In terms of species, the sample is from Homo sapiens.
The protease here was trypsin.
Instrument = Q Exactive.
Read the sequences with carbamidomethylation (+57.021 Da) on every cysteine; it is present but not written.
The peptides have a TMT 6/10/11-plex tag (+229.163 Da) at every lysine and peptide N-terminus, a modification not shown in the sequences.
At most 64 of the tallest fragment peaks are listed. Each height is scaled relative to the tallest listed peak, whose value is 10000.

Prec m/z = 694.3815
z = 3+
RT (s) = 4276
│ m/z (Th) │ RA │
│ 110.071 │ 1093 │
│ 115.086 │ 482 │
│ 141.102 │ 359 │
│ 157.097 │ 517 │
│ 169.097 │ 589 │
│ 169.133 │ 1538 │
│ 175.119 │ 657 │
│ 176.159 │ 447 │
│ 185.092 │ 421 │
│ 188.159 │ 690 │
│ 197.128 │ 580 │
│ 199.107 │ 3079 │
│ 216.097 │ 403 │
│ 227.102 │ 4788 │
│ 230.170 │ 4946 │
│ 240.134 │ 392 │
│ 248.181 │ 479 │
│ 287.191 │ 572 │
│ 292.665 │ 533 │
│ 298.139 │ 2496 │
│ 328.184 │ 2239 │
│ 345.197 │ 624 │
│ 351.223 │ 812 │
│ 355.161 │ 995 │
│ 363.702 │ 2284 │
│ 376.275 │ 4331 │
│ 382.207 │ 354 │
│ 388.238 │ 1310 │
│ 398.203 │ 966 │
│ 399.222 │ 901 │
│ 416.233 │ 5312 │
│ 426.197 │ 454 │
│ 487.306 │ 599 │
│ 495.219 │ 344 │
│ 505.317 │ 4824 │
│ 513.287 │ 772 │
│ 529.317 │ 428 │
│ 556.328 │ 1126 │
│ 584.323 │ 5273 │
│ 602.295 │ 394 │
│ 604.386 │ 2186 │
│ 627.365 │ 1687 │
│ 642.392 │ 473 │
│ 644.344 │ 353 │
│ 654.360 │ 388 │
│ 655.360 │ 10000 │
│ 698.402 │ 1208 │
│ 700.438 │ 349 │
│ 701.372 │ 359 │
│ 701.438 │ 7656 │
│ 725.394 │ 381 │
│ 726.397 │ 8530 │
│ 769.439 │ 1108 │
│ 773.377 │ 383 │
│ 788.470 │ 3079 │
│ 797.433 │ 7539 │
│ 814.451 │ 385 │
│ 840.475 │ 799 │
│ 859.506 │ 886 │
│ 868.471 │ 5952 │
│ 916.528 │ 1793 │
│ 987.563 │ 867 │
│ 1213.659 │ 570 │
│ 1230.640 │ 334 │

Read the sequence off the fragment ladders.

Precursor record: m/z 694.3815 | charge 3+ | neutral mass 2080.123 Da.

For the y series, read from the C-terminus and start from water plus a proton (19.018):
y1 376.275: +357.257 = K(+229.16)
y2 505.317: +129.042 = E
y3 604.386: +99.069 = V
y4 701.438: +97.052 = P
y5 788.470: +87.032 = S
y6 859.506: +71.036 = A
y7 916.528: +57.022 = G
y8 987.563: +71.035 = A
y10 1213.659: +226.096 = a gap, perhaps E + P
Subtract the last y ion from the whole peptide (MH+): 867.47 = an unassigned stretch

b series, read from the N-terminus, beginning at a proton (1.007):
b1 287.191: +286.184 = G with the terminal +229.16
b2 416.233: +129.042 = E
b3 513.287: +97.054 = P
b4 584.323: +71.036 = A
b5 655.360: +71.037 = A
b6 726.397: +71.037 = A
b7 797.433: +71.036 = A
b8 868.471: +71.038 = A

These steps get as far as GEPAAAAA[gap 226.096]AGASPVEK, leaving the gaps open.

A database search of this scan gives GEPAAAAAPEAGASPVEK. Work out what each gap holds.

Gap 226.096 -> PE (226.095)
The whole peptide comes to 2080.121 Da, against 2080.123 measured.

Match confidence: 99%
Peak identities:
y1 +K: 376.275
y2 +E: 505.317
y3 +V: 604.386
y4 +P: 701.438
y4++: 351.223
y5 +S: 788.470
y6 +A: 859.506
y7 +G: 916.528
y8 +A: 987.563
y10 +PE: 1213.659
b1 +G: 287.191
b2 +E: 416.233
b3 +P: 513.287
b4 +A: 584.323
b5 +A: 655.360
b6 +A: 726.397
b7 +A: 797.433
b8 +A: 868.471
y2-H2O: 487.306
a2: 388.238
a4: 556.328
a5: 627.365
a6: 698.402
a7: 769.439
a8: 840.475
PA-CO internal: 141.102
SP-CO internal: 157.097
PA internal: 169.097
PV-CO internal: 169.133
SP internal: 185.092
PV internal: 197.128
EP-CO internal: 199.107
GAS internal: 216.097
EP internal: 227.102
PAA internal: 240.134
EPA internal: 298.139
PEAG internal: 355.161
PAAAA internal: 382.207
PEAGA internal: 426.197
whole tag: 230.170